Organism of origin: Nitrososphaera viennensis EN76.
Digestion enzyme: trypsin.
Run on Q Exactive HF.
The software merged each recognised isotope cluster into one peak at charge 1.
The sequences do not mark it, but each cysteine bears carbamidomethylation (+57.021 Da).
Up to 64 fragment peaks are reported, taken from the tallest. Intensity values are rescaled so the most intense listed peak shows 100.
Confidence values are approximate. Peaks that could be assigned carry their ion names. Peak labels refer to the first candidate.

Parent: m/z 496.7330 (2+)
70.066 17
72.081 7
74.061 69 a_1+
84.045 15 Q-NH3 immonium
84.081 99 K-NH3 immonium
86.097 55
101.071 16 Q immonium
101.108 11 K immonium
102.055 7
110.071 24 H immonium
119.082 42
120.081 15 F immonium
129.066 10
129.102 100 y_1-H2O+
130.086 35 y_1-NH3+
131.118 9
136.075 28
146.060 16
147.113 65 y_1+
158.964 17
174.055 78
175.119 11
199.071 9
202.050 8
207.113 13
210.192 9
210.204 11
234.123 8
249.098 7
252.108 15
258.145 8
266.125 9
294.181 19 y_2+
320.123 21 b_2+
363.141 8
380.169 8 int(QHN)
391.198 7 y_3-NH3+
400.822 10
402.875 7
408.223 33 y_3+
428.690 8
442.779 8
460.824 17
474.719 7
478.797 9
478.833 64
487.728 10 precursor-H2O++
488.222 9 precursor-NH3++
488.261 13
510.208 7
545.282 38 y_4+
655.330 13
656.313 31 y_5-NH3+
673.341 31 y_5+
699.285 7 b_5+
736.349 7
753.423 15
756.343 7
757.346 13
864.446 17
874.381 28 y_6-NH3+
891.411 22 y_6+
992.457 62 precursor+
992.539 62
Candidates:
* TW(diox)QHNFK, good
Theoretical neutral mass: 991.4512 Da
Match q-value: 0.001
Protein's organism: Nitrososphaera viennensis
Measured neutral mass: 991.451 Da
Residues the ladder does not order: none